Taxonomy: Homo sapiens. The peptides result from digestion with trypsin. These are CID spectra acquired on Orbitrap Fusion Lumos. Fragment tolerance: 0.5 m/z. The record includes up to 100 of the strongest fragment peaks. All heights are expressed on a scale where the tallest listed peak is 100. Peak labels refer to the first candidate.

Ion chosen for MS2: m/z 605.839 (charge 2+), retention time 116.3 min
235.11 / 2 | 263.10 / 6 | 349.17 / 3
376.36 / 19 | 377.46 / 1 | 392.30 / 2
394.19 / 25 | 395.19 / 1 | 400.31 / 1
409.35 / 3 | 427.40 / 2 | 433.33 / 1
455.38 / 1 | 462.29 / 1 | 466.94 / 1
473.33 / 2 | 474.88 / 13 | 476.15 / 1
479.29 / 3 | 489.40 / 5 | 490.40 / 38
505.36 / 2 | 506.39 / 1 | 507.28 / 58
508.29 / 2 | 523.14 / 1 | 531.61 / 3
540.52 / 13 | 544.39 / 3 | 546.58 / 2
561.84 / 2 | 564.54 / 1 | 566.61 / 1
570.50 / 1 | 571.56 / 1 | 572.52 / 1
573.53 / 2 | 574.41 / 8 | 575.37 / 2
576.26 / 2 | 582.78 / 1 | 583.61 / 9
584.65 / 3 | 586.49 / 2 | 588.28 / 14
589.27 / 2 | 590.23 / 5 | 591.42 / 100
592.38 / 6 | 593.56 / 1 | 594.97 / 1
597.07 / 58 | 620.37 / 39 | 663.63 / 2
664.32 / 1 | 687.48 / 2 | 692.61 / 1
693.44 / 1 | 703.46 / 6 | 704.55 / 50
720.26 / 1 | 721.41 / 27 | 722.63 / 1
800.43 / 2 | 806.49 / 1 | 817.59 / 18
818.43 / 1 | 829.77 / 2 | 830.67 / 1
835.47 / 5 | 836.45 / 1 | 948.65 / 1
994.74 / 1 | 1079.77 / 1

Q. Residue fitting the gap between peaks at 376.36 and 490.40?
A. The gap amounts to 114.04; the matching residue is asparagine (N) at residue mass 114.04.

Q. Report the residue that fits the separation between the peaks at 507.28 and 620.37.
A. Peak-to-peak difference 113.09; matches leucine or isoleucine (L/I), residue mass 113.08.

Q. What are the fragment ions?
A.
mz,ion
376.36,y(1) +K(+229.16)
490.40,y(2) +N
591.42,y(3) +T
704.55,y(4) +I
817.59,y(5) +L
409.35,y(5)++
474.88,y(6)++ +M
263.10,b(2) +DF
394.19,b(3) +M
507.28,b(4) +L
620.37,b(5) +I
721.41,b(6) +T
835.47,b(7) +N
473.33,y(2)-NH3
574.41,y(3)-NH3
489.40,b(4)-H2O
703.46,b(6)-H2O
235.11,a(2)
479.29,a(4)
597.07,precursor-H2O++
377.46,y(1) isotope
395.19,b(3) isotope
508.29,b(4) isotope
575.37,y(3)-NH3 isotope
836.45,b(7) isotope

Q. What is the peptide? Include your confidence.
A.
- DFMLITNK(+229.16) (99%)

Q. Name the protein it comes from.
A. Protein Churchill (CHURC1, Q8WUH1), residues 37 to 44.